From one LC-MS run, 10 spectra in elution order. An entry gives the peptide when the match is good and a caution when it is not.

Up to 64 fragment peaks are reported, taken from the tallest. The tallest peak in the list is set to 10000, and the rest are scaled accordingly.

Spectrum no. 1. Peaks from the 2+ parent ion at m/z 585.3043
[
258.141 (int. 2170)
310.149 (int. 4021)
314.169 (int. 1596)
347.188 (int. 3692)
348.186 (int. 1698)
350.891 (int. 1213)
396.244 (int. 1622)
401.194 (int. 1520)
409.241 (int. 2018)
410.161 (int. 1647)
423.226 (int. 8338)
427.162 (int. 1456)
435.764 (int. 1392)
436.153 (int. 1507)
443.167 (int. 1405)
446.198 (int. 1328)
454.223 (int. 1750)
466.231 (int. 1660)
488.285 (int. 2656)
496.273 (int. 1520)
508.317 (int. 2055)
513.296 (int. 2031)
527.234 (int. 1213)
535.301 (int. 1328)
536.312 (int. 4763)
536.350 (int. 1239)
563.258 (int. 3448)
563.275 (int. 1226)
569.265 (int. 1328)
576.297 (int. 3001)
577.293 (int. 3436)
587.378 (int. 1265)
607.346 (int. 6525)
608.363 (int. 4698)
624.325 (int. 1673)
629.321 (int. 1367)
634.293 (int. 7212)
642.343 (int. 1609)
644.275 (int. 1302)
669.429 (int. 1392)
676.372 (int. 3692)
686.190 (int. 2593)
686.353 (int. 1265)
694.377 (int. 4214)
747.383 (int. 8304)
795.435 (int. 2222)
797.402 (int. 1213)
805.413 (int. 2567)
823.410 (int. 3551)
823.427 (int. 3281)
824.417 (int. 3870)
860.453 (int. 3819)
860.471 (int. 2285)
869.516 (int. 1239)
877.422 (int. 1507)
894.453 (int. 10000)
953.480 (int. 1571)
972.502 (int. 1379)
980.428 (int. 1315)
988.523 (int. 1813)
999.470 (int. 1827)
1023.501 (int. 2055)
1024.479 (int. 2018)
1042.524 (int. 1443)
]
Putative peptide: no confident match

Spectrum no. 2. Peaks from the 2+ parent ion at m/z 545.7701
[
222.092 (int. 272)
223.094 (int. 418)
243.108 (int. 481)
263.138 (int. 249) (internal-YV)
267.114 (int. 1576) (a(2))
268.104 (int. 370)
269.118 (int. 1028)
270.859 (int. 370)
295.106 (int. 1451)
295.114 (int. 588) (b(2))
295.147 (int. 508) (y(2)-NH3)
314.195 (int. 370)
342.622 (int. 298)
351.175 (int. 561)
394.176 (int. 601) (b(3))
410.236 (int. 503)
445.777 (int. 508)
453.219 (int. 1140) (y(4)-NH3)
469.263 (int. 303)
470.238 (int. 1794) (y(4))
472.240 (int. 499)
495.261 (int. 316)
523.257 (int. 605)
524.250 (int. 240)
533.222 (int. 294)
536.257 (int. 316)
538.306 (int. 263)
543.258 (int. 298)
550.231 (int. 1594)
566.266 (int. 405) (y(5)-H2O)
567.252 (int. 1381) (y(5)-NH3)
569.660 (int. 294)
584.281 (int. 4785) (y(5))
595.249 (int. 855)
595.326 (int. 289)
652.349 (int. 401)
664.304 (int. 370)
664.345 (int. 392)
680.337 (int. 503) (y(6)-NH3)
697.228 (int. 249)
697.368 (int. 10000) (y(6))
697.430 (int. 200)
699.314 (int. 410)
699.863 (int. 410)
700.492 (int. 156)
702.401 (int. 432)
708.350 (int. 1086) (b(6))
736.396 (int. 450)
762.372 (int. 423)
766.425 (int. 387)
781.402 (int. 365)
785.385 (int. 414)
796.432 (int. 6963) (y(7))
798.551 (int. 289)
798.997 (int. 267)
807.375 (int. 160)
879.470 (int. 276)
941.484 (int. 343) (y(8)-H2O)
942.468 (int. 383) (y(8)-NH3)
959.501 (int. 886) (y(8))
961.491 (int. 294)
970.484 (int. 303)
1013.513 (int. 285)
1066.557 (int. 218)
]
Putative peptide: MYVINSAHR (99%)

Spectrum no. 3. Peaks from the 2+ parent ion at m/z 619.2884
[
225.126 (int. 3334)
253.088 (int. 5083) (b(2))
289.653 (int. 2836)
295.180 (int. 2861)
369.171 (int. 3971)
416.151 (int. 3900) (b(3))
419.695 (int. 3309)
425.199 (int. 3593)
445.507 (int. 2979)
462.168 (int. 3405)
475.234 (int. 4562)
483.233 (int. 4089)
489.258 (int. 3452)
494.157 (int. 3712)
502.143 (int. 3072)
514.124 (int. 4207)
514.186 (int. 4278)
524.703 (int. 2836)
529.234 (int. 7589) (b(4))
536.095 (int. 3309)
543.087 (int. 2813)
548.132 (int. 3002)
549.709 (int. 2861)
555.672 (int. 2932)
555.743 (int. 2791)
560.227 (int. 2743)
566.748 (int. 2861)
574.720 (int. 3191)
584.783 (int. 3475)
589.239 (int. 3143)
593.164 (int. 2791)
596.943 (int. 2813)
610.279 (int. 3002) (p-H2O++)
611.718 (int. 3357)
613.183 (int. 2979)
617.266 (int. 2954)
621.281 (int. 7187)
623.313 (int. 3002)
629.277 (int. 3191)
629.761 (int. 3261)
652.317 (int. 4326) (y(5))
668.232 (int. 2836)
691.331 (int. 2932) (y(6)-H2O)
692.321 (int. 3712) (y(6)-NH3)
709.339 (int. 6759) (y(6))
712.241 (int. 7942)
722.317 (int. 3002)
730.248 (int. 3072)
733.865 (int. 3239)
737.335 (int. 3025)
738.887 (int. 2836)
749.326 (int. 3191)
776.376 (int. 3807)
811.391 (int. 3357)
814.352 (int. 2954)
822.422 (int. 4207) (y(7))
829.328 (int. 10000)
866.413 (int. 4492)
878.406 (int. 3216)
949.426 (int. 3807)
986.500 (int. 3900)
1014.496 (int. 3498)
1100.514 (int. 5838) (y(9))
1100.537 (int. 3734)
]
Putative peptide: HDYIGDKDFK (60%)

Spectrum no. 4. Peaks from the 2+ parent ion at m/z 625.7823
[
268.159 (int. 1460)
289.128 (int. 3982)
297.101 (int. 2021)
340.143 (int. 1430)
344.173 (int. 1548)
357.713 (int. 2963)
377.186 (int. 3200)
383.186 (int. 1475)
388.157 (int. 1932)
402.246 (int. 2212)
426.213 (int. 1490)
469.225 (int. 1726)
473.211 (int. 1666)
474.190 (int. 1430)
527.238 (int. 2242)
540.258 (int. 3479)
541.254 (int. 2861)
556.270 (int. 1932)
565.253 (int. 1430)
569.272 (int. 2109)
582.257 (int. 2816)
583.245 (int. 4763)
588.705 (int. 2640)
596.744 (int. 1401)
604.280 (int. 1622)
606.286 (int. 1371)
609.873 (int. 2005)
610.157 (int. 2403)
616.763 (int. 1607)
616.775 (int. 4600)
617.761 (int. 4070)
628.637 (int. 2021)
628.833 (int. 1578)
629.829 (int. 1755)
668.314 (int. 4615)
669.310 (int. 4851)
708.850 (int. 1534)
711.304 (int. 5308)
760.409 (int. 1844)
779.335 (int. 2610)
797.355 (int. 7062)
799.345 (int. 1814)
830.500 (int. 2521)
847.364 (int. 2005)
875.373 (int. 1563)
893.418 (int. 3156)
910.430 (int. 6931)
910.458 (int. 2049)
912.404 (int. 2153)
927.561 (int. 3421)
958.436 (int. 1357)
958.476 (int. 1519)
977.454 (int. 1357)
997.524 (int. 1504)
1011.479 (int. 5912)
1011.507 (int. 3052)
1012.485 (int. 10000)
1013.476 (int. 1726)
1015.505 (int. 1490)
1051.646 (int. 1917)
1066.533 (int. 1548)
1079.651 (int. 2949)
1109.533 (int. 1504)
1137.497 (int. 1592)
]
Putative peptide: none found

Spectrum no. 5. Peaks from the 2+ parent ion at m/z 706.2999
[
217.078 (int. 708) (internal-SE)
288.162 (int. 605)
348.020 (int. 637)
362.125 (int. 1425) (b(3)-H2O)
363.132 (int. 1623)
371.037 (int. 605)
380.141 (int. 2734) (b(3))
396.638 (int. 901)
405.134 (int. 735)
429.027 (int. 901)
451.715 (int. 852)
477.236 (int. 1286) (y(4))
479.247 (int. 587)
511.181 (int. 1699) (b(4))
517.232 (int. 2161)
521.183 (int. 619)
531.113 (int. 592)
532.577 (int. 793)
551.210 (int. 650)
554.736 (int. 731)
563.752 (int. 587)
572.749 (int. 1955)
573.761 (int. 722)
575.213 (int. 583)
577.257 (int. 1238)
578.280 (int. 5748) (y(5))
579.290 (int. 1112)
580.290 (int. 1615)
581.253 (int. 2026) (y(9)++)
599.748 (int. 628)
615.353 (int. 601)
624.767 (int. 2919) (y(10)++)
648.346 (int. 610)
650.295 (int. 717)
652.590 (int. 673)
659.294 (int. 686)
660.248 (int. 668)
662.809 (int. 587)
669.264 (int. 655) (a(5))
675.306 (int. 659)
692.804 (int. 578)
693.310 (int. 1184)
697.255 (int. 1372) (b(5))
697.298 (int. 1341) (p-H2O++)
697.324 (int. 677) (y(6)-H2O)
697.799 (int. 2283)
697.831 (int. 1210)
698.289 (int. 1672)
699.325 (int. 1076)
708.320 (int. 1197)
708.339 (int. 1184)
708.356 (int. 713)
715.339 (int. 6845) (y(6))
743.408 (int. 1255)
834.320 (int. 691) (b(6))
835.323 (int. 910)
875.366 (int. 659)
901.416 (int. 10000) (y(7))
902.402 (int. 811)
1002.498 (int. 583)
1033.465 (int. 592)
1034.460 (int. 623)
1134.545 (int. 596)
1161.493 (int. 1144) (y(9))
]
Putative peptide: YSEMWHTQSSR (99%)

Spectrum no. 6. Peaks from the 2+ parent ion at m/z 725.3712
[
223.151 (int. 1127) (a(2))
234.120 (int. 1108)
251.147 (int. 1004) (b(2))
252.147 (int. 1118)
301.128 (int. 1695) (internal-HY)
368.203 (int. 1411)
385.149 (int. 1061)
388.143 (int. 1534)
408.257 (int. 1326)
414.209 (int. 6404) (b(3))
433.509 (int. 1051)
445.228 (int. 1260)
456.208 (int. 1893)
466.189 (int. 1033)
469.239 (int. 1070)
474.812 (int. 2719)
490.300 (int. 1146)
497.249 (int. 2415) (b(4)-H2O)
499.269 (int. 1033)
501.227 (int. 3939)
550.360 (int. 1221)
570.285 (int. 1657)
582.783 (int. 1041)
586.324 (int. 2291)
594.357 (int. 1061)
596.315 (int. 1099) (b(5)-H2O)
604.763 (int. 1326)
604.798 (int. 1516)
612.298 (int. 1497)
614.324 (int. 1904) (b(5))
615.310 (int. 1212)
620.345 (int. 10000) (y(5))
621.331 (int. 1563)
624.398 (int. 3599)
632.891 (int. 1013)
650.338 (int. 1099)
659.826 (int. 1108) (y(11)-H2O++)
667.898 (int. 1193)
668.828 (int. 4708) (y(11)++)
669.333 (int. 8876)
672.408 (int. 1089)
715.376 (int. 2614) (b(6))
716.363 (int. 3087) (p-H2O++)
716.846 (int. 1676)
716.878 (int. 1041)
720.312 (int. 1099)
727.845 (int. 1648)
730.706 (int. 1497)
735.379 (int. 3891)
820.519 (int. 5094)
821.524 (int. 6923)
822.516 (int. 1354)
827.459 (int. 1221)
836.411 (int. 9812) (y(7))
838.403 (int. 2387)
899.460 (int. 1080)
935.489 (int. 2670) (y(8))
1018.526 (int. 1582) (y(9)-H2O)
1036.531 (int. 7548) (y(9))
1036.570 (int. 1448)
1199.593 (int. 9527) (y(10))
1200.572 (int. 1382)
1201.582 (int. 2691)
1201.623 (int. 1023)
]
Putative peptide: IHYTVTN[+0.9840]GLFQR (90%)

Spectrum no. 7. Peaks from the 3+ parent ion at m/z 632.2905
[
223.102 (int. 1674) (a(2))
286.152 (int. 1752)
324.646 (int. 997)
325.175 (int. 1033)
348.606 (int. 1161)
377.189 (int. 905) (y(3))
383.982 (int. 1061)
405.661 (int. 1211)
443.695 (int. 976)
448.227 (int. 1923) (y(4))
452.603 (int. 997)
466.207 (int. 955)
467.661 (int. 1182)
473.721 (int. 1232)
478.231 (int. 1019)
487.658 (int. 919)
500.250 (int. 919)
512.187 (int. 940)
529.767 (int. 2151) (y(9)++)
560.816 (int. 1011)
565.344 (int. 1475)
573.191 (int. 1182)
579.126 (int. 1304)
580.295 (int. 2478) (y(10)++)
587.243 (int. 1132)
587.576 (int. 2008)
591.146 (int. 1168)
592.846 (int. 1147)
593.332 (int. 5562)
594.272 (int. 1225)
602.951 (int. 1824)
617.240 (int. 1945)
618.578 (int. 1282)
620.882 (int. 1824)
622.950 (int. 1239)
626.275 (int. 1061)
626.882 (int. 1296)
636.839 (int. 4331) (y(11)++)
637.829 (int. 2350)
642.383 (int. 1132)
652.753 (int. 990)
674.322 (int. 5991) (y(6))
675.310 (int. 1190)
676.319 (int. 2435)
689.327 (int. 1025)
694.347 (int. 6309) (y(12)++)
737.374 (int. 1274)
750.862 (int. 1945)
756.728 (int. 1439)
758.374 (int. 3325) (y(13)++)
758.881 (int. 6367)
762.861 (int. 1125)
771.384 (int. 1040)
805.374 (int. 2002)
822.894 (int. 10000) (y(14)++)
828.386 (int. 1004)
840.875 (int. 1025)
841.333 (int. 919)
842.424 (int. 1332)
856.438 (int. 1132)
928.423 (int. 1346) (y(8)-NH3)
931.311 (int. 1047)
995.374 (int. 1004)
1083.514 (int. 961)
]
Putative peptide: SYEQDLTLRDPEAMAR (90%)

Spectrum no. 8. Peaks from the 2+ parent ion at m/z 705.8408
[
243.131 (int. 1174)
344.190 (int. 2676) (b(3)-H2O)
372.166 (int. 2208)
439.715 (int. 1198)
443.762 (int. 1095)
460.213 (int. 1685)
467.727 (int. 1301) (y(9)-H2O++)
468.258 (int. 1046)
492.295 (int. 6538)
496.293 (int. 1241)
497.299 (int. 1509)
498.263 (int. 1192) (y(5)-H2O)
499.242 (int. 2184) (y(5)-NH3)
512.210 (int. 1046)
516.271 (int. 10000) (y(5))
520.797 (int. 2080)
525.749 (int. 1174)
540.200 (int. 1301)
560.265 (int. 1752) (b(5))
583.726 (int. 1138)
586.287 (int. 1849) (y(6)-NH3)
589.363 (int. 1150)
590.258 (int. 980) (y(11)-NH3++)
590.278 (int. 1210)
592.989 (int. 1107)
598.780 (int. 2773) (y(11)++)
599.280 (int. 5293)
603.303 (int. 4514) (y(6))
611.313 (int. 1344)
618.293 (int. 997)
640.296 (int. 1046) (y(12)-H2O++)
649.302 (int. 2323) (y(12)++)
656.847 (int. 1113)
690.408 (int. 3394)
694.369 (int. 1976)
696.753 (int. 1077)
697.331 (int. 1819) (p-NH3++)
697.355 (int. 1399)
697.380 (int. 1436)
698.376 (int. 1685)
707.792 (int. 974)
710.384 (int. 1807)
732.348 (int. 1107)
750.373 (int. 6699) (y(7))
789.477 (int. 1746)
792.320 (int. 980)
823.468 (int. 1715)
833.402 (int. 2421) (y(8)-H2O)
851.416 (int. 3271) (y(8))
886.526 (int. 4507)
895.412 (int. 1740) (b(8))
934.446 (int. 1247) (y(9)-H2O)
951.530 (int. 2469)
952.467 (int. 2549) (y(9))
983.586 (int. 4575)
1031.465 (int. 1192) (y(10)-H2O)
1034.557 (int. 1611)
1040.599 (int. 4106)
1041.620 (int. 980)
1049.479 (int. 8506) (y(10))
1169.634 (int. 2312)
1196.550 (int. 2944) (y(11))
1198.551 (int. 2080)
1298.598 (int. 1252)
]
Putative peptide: LTFD[-18.0106]TTFSPNTGK (60%) / LTFDT[-18.0106]TFSPNTGK (20%) / LTFDTT[-18.0106]FSPNTGK (10%)

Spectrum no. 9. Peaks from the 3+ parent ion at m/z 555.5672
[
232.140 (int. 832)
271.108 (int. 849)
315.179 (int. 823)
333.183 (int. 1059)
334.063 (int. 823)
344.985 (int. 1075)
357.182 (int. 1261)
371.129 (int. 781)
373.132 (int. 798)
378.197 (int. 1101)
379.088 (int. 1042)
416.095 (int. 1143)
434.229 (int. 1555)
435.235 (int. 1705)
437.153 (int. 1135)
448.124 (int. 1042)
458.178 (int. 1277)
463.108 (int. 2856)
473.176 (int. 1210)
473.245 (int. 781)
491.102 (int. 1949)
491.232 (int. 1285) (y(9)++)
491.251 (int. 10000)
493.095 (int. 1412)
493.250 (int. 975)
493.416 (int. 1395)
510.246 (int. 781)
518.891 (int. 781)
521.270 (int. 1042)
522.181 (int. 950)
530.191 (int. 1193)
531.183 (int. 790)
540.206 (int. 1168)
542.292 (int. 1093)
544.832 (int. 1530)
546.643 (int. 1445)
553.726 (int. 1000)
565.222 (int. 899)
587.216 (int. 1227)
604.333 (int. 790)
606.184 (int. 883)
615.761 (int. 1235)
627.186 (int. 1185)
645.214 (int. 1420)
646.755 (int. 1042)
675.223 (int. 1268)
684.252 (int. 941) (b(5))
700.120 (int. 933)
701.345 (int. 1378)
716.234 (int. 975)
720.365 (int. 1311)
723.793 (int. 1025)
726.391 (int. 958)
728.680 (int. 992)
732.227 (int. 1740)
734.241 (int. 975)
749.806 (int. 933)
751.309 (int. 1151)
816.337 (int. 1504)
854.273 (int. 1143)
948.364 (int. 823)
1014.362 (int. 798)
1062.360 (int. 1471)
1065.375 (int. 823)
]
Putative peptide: FDEYEDFDFGVGPK (30%)

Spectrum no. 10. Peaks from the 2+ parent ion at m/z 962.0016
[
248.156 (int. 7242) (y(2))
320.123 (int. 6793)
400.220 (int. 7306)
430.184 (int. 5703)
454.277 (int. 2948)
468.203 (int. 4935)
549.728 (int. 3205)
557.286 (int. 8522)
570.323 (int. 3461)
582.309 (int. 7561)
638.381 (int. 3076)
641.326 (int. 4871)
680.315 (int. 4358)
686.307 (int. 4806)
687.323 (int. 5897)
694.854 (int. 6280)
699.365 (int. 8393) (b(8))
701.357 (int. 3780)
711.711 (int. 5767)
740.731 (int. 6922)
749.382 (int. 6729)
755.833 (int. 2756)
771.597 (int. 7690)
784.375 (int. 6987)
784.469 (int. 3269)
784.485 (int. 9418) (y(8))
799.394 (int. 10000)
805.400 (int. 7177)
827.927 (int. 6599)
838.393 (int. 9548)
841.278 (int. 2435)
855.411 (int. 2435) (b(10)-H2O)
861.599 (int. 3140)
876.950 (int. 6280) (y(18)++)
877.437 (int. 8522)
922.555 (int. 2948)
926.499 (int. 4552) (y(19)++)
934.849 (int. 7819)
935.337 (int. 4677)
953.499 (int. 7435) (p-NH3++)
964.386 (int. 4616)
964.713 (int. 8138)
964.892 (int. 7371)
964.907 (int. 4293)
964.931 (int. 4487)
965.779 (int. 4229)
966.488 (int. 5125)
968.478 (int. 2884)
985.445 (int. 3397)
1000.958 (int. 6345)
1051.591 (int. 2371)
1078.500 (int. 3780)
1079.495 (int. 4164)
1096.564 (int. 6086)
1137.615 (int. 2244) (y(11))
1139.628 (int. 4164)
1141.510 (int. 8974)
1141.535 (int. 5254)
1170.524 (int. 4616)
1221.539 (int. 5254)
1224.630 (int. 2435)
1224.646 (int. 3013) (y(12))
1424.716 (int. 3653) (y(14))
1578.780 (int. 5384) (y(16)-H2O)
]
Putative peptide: AVVGTAEASSEHPLGVAVTK (70%)

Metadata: Experimental condition: organism: Macaca fascicularis; material: sperm. The enzyme used for digestion was trypsin. Acquisition instrument: timsTOF Pro.